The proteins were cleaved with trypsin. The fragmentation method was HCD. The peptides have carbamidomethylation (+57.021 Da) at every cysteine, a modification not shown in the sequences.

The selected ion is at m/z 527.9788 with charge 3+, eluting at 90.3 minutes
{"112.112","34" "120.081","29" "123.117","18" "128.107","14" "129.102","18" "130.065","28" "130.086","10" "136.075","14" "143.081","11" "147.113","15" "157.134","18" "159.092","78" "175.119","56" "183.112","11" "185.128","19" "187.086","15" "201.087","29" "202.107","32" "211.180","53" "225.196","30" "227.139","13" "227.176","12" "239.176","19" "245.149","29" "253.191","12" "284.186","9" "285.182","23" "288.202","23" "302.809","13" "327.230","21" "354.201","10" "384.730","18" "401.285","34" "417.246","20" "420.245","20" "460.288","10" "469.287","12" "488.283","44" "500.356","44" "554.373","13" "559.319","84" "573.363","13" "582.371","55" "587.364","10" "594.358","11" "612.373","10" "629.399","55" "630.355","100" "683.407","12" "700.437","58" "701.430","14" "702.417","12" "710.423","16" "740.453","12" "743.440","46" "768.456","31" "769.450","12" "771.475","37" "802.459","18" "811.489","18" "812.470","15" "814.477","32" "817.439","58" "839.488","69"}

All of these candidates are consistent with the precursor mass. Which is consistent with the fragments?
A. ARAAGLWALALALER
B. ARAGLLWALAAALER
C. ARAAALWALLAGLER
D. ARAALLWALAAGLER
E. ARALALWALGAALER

The peptide is ARAGLLWALAAALER (B). How many b and y ions does each candidate match? 3 for A, 13 for B, 3 for C, 2 for D and 4 for E.

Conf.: 0.99
Matched peaks: imm. W = 159.09, y1 = 175.12, b7++ = 384.73, y3 = 417.25, b8++ = 420.25, b5 = 469.29, y4 = 488.28, a6 = 554.37, y5 = 559.32, b6 = 582.37, y6 = 630.36, a7 = 740.45, y7 = 743.44, b7 = 768.46, a8 = 811.49, y8 = 814.48, b8 = 839.49